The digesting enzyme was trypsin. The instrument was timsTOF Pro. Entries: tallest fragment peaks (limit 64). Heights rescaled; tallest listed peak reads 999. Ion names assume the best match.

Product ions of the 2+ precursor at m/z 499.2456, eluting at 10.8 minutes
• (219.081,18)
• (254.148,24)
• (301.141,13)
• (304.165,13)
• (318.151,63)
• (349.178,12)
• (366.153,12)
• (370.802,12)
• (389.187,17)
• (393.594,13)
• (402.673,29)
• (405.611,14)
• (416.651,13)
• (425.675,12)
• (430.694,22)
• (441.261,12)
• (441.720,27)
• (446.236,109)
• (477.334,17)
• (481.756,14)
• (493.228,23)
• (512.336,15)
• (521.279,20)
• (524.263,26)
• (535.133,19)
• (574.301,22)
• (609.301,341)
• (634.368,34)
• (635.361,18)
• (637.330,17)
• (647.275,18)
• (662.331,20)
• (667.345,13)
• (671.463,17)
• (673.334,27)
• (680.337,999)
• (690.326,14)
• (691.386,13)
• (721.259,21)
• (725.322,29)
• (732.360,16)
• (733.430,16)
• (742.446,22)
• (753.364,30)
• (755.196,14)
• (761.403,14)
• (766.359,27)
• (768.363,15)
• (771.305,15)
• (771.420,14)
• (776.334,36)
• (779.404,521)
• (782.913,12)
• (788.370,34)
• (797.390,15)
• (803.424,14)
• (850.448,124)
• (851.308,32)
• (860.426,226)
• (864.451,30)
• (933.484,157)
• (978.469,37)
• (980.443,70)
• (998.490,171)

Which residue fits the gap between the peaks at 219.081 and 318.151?
Observed 99.070, residue mass 99.068, matched to valine (V).

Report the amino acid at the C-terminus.
R, arginine.

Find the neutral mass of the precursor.
996.477 Da. Working: subtract the proton mass 1.00728 from the m/z, then multiply by 2.

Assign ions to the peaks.
446.236 -> y4, 609.301 -> y5 +Y, 680.337 -> y6 +A, 779.404 -> y7 +V, 850.448 -> y8 +A, 219.081 -> b2 +M(ox)A, 318.151 -> b3 +V, 389.187 -> b4 +A, 662.331 -> y6-H2O, 761.403 -> y7-H2O, 690.326 -> b7-H2O

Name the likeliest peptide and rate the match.
M(ox)AVAYGVDR (firm)

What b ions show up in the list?
b2, b3 and b4.

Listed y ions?
y4, y5, y6, y7 and y8.

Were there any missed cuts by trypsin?
Zero missed sites.